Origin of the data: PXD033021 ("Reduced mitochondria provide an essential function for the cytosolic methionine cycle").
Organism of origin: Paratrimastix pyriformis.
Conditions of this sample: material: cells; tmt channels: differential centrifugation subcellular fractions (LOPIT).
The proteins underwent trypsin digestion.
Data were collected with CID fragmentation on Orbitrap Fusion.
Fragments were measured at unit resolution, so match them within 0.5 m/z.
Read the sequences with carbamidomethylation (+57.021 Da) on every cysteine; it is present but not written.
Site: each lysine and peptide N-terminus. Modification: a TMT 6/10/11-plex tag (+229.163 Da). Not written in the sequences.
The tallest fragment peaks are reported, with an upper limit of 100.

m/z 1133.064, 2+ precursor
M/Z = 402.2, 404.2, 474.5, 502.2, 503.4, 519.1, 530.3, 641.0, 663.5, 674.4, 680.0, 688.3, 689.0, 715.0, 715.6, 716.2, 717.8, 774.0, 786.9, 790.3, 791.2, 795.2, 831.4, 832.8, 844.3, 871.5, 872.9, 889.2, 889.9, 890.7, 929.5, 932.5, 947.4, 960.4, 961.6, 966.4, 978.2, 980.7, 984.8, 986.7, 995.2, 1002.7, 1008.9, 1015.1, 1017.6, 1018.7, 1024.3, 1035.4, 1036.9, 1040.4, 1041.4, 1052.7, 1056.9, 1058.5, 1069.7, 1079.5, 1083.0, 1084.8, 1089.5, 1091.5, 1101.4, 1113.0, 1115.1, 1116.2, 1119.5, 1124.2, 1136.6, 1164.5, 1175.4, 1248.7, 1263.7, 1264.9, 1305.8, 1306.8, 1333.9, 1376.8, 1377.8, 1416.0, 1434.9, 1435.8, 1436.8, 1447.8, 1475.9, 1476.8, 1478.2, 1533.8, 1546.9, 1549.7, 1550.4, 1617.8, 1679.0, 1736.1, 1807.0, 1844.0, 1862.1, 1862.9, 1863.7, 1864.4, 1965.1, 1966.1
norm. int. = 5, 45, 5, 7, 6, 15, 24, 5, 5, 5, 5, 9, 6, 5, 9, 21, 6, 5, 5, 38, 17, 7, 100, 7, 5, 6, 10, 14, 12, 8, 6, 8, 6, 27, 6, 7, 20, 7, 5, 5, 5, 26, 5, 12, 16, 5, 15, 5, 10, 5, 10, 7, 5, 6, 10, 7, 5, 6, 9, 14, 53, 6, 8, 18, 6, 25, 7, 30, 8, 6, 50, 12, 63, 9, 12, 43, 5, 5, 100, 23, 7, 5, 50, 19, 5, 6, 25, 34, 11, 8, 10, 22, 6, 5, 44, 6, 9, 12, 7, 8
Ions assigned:
m/z 1434.9: y14
m/z 831.4: b7
m/z 1305.8: y13
m/z 1101.4: y11
m/z 1475.9: b13
m/z 1263.7: b11
m/z 404.2: y4
m/z 1862.1: b17
m/z 1376.8: b12
m/z 790.3: y8
m/z 1549.7: y15
m/z 1164.5: b10
m/z 960.4: b8
m/z 1002.7: y10
m/z 1546.9: b14
m/z 1124.2: parent-H2O(2+)
m/z 530.3: b4
m/z 1435.8: y14+i
m/z 1736.1: y17
m/z 716.2: b6
m/z 1476.8: b13+i
m/z 791.2: y8+i
m/z 1017.6: b9
m/z 519.1: y5
m/z 1264.9: b11+i
m/z 1679.0: y16
m/z 688.3: a6
m/z 1306.8: y13+i
m/z 932.5: a8 or y19(2+)
m/z 1966.1: y20+i
m/z 1617.8: b15
m/z 1965.1: y20
m/z 1136.6: a10
m/z 1862.9: b17+i
m/z 1807.0: y18
m/z 1084.8: y11-NH3
m/z 1248.7: y12
m/z 871.5: y9-H2O
m/z 961.6: b8+i
m/z 1844.0: b17-H2O
m/z 402.2: b2
m/z 1377.8: b12+i
m/z 1447.8: a13
m/z 1018.7: b9+i
Hits:
* ATGAGEDEGFVLVAAEDSAAR - near certain
Theoretical neutral mass: 2264.1124 Da | Backbone bonds with an ion: 17 of 20 | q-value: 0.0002 | From protein: Lupus brain antigen (PAPYR_5021, A0ABQ8UKL9)